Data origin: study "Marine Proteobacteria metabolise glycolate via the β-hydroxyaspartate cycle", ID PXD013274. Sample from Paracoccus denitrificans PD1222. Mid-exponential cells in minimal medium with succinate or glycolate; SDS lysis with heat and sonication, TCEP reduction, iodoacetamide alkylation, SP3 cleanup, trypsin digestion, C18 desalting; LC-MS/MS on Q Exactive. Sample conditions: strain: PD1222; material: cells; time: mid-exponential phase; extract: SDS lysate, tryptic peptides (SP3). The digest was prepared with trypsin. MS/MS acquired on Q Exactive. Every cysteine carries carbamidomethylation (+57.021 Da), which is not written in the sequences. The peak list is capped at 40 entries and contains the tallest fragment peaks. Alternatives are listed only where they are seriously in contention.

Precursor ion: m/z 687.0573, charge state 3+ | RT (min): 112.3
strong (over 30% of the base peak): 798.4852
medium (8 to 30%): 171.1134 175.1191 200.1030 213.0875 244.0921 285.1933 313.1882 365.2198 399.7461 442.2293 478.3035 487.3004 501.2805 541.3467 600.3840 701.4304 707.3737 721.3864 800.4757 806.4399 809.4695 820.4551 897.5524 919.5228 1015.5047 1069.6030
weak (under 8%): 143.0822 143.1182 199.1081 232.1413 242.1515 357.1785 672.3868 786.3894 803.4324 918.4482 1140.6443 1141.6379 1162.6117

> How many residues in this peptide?
21 amino acid residues.

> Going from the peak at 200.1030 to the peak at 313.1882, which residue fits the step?
The gap comes to 113.0852. The residue that fits is leucine or isoleucine (L/I), residue mass 113.0841.

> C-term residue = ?
Residue: arginine (R).

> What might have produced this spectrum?
AAGIEPPAVLAGDVPTLAQLR
Conf.: confident, 99%
Other contenders: -

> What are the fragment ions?
175.12 -> y1 | 487.30 -> y4 | 600.38 -> y5 | 701.43 -> y6 | 798.49 -> y7 | 399.75 -> y7 2+ | 897.55 -> y8 | 1069.60 -> y10 | 1140.64 -> y11 | 809.47 -> y16 2+ | 143.08 -> b2 | 200.10 -> b3 | 313.19 -> b4 | 442.23 -> b5 | 707.37 -> b8 | 806.44 -> b9 | 919.52 -> b10 | 1162.61 -> b13 | 285.19 -> a4 | 143.12 -> int(GI-CO) | 171.11 -> int(GI) | 199.11 -> int(PT) | 242.15 -> int(QL) | 244.09 -> int(AGD) | 357.18 -> int(LAGD) | 365.22 -> int(PPAV) | 478.30 -> int(PPAVL) | 1141.64 -> y11 13C

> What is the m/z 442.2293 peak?
m/z 442.2293, ion b5, the first 5 residues (AAGIE), charge 1+.

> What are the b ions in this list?
b2, b3, b4, b5, b8, b9, b10 and b13.

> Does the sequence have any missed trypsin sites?
No site was missed.